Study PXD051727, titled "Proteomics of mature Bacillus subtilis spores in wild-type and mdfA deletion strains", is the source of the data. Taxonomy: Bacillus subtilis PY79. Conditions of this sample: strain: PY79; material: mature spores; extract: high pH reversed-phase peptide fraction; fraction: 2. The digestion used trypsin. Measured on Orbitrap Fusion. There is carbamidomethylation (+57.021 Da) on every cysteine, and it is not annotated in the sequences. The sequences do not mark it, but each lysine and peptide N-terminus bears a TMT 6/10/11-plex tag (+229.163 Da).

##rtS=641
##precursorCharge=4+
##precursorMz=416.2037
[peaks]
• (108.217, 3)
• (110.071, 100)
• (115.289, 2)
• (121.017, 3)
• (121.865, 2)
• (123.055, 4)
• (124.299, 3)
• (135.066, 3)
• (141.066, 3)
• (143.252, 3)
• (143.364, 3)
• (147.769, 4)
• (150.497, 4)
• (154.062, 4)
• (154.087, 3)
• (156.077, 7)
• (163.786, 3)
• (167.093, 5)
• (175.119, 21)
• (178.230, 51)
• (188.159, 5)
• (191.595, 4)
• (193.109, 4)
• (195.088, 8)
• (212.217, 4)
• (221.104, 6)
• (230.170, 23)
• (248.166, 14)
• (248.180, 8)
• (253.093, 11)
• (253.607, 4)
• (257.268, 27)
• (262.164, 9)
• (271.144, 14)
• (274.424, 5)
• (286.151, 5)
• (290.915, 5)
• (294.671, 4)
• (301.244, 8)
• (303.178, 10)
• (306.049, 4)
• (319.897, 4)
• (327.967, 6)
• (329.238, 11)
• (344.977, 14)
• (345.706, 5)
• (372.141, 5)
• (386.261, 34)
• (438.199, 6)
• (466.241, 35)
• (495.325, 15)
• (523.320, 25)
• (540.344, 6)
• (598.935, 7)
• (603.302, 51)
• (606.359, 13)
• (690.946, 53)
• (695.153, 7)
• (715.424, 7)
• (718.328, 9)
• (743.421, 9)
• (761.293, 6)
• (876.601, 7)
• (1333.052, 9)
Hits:
* VGHM[Oxidation]HHDHYQR: 99%
Mods: oxidation on M4
Elemental formula: C68[13C]4H105N24[15N]O19S
Monoisotopic mass: 1660.7844 Da
Intensity explained: 53%
Bond coverage: 8 of 10
Species: Bacillus subtilis
Stretches of unproven order: M4-H6
Peaks accounted for:
- y1, 175.12
- y2, 303.18
- y3, 466.24
- y4, 603.30
- y5, 718.33
- b1, 329.24
- b2, 386.26
- b3, 523.32
- b3²⁺, 262.16
- y2-NH3, 286.15
- b4-CH4SO, 606.36
- b5-CH4SO, 743.42
- a1, 301.24
- a3, 495.33
- internal-GH-CO, 167.09
- internal-GH, 195.09
- internal-HD, 253.09
- immonium H, 110.07
- cleaved tag, 230.17